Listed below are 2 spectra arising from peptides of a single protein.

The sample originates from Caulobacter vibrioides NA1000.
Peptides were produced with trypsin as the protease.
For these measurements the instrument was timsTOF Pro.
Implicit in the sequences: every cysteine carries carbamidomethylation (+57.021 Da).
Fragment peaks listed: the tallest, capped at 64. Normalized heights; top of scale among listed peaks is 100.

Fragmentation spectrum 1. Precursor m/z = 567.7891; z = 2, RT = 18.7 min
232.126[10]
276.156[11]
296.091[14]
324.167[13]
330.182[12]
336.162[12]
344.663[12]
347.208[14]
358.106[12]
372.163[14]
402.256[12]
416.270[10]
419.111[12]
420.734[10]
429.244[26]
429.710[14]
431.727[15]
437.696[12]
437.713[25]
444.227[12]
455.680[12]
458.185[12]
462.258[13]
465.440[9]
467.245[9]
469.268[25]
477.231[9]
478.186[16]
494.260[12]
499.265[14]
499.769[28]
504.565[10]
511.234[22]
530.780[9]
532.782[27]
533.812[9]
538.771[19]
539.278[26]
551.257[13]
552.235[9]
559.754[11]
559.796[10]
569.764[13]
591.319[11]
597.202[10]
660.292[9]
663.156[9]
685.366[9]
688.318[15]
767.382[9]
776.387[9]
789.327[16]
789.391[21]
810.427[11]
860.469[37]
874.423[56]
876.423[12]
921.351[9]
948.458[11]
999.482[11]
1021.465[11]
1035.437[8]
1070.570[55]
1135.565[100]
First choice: FLSVHTM[Oxidation]GAR
Confidence in the match: 0.99
Annotated peaks: {"b_3-H2O": 330.182, "y_6++": 344.663, "b_4-H2O": 429.244, "y_8++": 437.713, "y_9-CH4SO++": 462.258, "y_9++": 494.260, "y_5": 551.257, "b_6": 685.366, "y_6": 688.318, "y_8": 874.423}

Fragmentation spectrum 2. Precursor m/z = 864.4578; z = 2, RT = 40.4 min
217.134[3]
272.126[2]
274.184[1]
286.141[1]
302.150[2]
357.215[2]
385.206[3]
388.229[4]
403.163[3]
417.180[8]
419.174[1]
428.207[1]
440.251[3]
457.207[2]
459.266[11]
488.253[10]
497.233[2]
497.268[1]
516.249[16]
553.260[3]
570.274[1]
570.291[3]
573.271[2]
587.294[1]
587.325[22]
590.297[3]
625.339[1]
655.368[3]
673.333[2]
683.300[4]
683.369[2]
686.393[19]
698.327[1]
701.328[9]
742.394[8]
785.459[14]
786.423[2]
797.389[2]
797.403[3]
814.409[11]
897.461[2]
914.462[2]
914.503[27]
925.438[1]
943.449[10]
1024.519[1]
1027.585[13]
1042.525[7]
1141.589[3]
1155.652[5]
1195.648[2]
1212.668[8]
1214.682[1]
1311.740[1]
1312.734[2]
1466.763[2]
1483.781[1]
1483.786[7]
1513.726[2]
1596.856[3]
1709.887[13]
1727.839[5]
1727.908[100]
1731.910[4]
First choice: MLGDVGQIEVVQANVR
Confidence in the match: 0.99
Annotated peaks: {"a_2": 217.134, "y_2": 274.184, "LGD internal": 286.141, "b_3": 302.150, "LGDV internal": 385.206, "y_3": 388.229, "b_4": 417.180, "y_4": 459.266, "a_5": 488.253, "b_5": 516.249, "b_6": 573.271, "y_5": 587.325, "a_7": 673.333, "y_6": 686.393, "b_7": 701.328, "y_14++": 742.394, "y_7": 785.459, "b_8-NH3": 797.389, "b_8": 814.409, "y_8": 914.503, "b_9-H2O": 925.438, "b_9": 943.449, "b_10-H2O": 1024.519, "y_9": 1027.585, "b_10": 1042.525, "b_11": 1141.589, "y_10": 1155.652, "y_11-NH3": 1195.648, "y_11": 1212.668, "y_12": 1311.740, "y_14-NH3": 1466.763, "y_14": 1483.786, "y_15": 1596.856, "prec": 1727.908}

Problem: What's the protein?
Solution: NADH-ubiquinone oxidoreductase subunit (CCNA_03718, A0A0H3CCA7).

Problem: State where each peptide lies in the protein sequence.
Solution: MLGDVGQIEVVQANVR (44-59), FLSVHTMGAR (89-98).

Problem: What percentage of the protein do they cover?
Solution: 26 of 319 residues, which is 8%.